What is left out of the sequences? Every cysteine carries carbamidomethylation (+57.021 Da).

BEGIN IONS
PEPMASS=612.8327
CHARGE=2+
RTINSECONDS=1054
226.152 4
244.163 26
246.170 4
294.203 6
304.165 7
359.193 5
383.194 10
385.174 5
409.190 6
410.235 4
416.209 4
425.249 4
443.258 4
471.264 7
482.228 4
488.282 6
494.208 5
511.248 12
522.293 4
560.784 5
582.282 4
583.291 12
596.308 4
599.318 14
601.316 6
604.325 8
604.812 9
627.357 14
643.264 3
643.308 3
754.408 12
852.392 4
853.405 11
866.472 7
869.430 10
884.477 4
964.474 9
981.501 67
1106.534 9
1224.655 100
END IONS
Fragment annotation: 244.16 y2, 359.19 y3, 383.19 PLGD internal, 416.21 y4, 443.26 a4, 471.26 b4, 582.28 b5-NH3, 599.32 b5, 604.33 prec-NH3++, 754.41 y7, 866.47 b8, 869.43 y8, 964.47 b9-NH3, 981.50 b9, 1224.66 prec
Top candidate: KNLDQPLGDPK
How sure: 99%
Cleavages seen: 6 of 10

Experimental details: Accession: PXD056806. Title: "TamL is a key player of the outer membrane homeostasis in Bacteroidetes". The sample was taken from Flavobacterium johnsoniae. The sample: medium: CYE medium. Protease used: trypsin. The mass spectrometer used for acquisition was timsTOF Pro.